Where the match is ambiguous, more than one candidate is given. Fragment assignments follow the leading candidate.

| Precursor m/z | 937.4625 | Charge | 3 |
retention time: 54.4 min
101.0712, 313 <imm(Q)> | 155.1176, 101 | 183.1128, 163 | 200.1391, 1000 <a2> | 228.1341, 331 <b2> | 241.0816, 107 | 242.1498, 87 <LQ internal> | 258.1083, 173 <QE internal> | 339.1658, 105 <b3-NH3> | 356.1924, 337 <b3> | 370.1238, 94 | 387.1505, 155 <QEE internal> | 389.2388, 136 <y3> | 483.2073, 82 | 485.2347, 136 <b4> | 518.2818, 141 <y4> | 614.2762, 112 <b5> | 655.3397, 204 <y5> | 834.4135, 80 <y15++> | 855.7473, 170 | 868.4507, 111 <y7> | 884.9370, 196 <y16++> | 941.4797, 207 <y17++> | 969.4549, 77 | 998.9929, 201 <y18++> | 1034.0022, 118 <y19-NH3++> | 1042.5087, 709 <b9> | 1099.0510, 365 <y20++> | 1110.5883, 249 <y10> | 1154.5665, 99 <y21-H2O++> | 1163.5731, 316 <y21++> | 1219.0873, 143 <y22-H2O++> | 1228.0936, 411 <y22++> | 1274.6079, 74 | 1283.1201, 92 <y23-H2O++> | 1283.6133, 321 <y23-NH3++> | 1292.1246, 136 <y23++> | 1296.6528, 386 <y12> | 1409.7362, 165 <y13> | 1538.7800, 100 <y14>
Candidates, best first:
1. NLQEEISDLTEQ[Deamidated]LGEGGKNVHELEK, probability 98%
Error: +1.4 ppm; Matched intensity: 90%; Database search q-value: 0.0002; Protein: Myosin-6 (MYH6, P13533); Taxon: Homo sapiens

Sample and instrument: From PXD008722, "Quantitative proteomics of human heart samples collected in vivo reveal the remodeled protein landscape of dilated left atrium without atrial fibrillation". Sample origin: Homo sapiens. The enzyme used for digestion was trypsin. Acquisition: HCD on Q Exactive.